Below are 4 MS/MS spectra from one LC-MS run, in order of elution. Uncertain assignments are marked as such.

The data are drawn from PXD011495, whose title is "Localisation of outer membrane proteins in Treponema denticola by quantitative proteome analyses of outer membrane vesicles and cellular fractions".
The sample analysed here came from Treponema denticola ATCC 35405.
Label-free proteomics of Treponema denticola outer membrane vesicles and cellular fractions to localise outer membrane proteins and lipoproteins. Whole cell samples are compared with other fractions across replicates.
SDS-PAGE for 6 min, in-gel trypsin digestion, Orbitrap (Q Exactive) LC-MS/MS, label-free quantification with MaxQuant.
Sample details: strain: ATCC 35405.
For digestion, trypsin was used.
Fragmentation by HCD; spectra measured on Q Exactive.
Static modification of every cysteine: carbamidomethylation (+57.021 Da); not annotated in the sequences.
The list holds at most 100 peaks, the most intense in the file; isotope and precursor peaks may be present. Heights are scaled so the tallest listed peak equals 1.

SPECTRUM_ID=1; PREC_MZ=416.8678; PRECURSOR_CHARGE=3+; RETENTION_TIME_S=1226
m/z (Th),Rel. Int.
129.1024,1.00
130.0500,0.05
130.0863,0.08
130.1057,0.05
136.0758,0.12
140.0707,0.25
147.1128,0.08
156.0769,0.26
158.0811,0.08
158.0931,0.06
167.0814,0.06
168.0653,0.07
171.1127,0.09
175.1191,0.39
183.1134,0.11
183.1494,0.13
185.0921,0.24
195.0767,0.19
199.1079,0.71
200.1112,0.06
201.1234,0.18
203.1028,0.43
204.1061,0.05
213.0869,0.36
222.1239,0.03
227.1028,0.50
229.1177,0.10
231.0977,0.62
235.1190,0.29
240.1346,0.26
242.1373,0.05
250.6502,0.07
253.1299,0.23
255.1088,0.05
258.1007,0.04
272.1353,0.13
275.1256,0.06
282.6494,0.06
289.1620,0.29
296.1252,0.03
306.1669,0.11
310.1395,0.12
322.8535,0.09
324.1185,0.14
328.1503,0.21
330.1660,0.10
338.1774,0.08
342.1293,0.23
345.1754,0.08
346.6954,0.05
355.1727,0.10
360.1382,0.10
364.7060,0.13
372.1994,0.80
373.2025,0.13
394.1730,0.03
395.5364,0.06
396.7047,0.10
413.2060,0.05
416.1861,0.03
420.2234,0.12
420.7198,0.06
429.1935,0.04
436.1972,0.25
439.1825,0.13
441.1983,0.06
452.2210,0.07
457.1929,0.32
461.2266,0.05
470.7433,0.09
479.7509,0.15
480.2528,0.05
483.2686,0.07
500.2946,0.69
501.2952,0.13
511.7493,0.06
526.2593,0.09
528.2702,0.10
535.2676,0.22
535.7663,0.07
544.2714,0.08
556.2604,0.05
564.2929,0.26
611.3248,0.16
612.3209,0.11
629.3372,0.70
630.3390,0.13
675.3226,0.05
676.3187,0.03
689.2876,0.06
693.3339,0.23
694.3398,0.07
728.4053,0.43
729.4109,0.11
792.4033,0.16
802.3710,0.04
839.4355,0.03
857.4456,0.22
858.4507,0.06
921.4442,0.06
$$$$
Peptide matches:
1. PETEVEKM(ox)NR: 99%
Interpreted peaks: y3-64 = 372.1994, a2 = 199.1079, y5-64 = 629.3372, y4-64 = 500.2946, b2 = 227.1028, y6-64 = 728.4053, y1 = 175.1191, b4 = 457.1929, y2 = 289.1620, y4 = 564.2929, y3 = 436.1972, y5 = 693.3339, int ETE-18 = 342.1293, y7-64 = 857.4456, b3 = 328.1503, y6 = 792.4033, y8-64^2 = 479.7509, y4-64 M+1 = 501.2952, y6-64^2 = 364.7060, y5-64 M+1 = 630.3390, b4-18 = 439.1825, y3-64 M+1 = 373.2025, y2-17 = 272.1353, b3-18 = 310.1395, y6-64 M+1 = 729.4109, int ETE = 360.1382, int TEV = 330.1660, a5 = 528.2702, y6^2 = 396.7047, y5 M+1 = 694.3398, y7-18^2 = 452.2210, y4-64^2 = 250.6502, y4^2 = 282.6494, y7-64 M+1 = 858.4507, y1-17 = 158.0931, a2 M+1 = 200.1112, y8^2 = 511.7493, p-64^3 = 395.5364, y7 = 921.4442, y8-64^2 M+1 = 480.2528, b5 = 556.2604, y5-18 = 675.3226, y7^2 = 461.2266

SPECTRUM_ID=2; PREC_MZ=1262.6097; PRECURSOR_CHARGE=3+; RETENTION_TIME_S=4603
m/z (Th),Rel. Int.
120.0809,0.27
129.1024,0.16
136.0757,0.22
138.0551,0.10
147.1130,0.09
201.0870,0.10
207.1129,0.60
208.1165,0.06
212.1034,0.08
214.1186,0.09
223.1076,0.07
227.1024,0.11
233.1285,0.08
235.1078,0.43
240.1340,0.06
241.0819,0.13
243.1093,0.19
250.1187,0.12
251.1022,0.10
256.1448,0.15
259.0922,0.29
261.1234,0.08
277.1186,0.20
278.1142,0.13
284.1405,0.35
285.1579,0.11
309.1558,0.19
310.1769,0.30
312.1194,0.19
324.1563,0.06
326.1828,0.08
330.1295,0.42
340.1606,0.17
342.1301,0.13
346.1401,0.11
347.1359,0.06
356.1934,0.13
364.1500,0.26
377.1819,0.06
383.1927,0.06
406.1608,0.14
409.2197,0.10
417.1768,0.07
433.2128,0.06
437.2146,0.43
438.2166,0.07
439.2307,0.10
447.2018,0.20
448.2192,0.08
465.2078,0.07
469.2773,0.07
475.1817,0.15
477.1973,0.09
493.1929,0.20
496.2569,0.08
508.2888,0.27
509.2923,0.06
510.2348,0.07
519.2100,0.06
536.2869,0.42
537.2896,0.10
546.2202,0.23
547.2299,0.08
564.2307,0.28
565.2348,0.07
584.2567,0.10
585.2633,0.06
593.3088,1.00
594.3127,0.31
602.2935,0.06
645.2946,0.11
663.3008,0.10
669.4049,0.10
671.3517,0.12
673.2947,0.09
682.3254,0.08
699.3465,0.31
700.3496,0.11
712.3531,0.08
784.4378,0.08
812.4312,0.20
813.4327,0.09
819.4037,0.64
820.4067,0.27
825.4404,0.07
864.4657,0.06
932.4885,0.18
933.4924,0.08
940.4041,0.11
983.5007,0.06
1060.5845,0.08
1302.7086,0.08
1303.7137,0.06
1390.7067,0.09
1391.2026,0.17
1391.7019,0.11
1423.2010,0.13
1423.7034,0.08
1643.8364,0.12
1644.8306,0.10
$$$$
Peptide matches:
1. SFEEAVNYPPNQVYIGNM(ox)APEDLEKLPEPWYK at M+2: 80%
Interpreted peaks: y4 = 593.3088, y6 = 819.4037, a2 = 207.1129, b2 = 235.1078, int PPNQ = 437.2146, int EEA = 330.1295, int PPNQV = 536.2869, int PPNQVY = 699.3465, y4 M+1 = 594.3127, y2 = 310.1769, b5 = 564.2307, imm(F) = 120.0809, y6 M+1 = 820.4067, b3 = 364.1500, b5-18 = 546.2202, imm(Y) = 136.0757, int PWY = 447.2018, b4 = 493.1929, int PPN = 309.1558, int EEA-18 = 312.1194, y7 = 932.4885, int PNQ = 340.1606, y1-18 = 129.1024, b4-18 = 475.1817, int FEE = 406.1608, int PED = 342.1301, y13 = 1643.8364, b3-18 = 346.1401, b8 = 940.4041, b6-18 = 645.2946, int AVN = 285.1579, int PPNQVY M+1 = 700.3496, y13 M+1 = 1644.8306, int PEDLE = 584.2567, int PNQV = 439.2307, b6 = 663.3008, int PPNQV M+1 = 537.2896, y1 = 147.1130, int PEPWY = 673.2947, int FEEA = 477.1973, int AVNY = 448.2192, y3 = 496.2569, y10 = 1302.7086, y7 M+1 = 933.4924, y8 = 1060.5845, int PEDLEK = 712.3531, b5 M+1 = 565.2348, int PEPW = 510.2348, int PPNQ M+1 = 438.2166, int PNQVY = 602.2935, y10 M+1 = 1303.7137, int VNY = 377.1819, int PEP = 324.1563, int PEDLE M+1 = 585.2633, a2 M+1 = 208.1165

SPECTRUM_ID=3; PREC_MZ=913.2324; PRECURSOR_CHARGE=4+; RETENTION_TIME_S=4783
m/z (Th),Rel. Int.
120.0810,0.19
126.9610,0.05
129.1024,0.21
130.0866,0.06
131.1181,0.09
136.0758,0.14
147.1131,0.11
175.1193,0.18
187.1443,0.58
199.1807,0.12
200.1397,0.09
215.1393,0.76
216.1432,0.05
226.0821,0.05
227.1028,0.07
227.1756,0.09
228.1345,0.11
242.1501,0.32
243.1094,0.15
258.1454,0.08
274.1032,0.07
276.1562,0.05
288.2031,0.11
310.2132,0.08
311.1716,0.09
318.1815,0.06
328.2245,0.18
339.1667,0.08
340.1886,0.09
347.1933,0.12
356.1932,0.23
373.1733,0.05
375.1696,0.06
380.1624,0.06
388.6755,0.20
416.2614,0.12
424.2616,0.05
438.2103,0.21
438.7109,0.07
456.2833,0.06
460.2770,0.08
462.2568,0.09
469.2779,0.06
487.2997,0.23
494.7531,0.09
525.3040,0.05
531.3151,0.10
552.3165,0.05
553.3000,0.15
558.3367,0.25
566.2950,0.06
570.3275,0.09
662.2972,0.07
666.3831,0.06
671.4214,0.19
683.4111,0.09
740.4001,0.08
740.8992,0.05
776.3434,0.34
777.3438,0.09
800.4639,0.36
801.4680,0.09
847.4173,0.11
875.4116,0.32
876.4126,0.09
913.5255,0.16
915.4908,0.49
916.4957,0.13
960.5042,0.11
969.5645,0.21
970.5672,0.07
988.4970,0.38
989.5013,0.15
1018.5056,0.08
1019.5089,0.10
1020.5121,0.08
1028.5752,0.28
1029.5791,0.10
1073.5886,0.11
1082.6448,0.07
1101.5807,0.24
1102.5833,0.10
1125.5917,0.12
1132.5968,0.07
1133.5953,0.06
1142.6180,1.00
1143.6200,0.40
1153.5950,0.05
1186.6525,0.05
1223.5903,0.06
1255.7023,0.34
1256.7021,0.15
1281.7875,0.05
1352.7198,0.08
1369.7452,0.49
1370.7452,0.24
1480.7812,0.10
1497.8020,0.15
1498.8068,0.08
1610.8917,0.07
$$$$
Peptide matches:
1. RNNYNNVLIITDGVFSM(ox)DGDIAKLPEIVALAEK at M+1: 99%
Interpreted peaks: b8 = 988.4970, b6 = 776.3434, b7 = 875.4116, b9 = 1101.5807, y1-18 = 129.1024, y9 = 969.5645, b7^2 = 438.2103, b6^2 = 388.6755, imm(F) = 120.0810, int IIT = 328.2245, b8 M+1 = 989.5013, imm(Y) = 136.0758, y3 = 347.1933, a7 = 847.4173, a8 = 960.5042, y1 = 147.1131, a9 = 1073.5886, y5 = 531.3151, b9 M+1 = 1102.5833, b7 M+1 = 876.4126, b6 M+1 = 777.3438, int LPE = 340.1886, b8^2 = 494.7531, y4 = 460.2770, y21^3 = 740.4001, int IIT-18 = 310.2132, y2-18 = 258.1454, b7^2 M+1 = 438.7109, int TDG = 274.1032, y10 = 1082.6448, b5 = 662.2972, y9 M+1 = 970.5672, b6-17^2 = 380.1624, y1-17 = 130.0866, y12 = 1281.7875, int TDGV = 373.1733, y2 = 276.1562

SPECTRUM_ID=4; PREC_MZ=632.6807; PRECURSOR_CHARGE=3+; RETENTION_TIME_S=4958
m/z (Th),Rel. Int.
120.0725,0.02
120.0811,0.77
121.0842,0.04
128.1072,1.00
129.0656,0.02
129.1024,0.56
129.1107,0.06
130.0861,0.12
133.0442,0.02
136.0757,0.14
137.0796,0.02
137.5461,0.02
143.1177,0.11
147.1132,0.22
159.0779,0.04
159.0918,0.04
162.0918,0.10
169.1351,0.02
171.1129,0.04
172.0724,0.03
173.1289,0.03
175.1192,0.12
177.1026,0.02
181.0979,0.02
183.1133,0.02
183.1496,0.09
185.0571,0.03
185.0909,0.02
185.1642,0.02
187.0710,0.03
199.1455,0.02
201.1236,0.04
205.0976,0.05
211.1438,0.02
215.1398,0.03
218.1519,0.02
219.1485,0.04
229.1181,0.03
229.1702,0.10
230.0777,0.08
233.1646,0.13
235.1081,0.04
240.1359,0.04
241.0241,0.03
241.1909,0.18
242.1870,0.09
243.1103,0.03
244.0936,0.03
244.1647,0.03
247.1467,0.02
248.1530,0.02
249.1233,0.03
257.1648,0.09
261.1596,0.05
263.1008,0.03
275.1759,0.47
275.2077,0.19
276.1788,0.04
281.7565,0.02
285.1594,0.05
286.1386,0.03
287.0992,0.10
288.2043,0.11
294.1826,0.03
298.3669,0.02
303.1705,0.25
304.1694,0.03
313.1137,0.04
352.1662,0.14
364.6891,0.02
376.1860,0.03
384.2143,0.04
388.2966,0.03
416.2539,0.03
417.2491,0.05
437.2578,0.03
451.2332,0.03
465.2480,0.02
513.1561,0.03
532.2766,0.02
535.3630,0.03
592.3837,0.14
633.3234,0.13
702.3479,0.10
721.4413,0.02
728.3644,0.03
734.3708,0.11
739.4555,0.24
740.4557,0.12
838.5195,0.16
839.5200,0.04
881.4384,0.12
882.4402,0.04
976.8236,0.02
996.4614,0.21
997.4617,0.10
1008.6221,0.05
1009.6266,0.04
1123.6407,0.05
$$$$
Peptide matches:
1. (ac)-LFIDNGADGLVFGFLKK: 85%
Interpreted peaks: a1 = 128.1072, imm(F) = 120.0811, y1-18 = 129.1024, a2 = 275.1759, b2 = 303.1705, y6 = 739.4555, y1 = 147.1132, y2 = 275.2077, y7 = 838.5195, int FGF = 352.1662, y5 = 592.3837, int FI-28 = 233.1646, y6 M+1 = 740.4557, y1-17 = 130.0861, int GL-28 = 143.1177, int DNG = 287.0992, b6 = 702.3479, int LK = 242.1870, int DN = 230.0777, a1 M+1 = 129.1107, y9 = 1008.6221, int FI = 261.1596, y10 = 1123.6407, int GLVF = 417.2491, int FG = 205.0976, b2-18 = 285.1594, imm(F) M+1 = 121.0842, a2 M+1 = 276.1788, y9 M+1 = 1009.6266, int GL = 171.1129, int AD-28 = 159.0779, int VF-28 = 219.1485, y7 M+1 = 839.5200, int ID-28 = 201.1236, int FID = 376.1860, int GAD = 244.0936, int ID = 229.1181, int DGL = 286.1386, int NG = 172.0724, int AD = 187.0710, y4 = 535.3630, b3 = 416.2539, int NGA = 243.1103, y3 = 388.2966, int VFGF = 451.2332, int FGFL = 465.2480, int GA = 129.0656, int VF = 247.1467, int FG-28 = 177.1026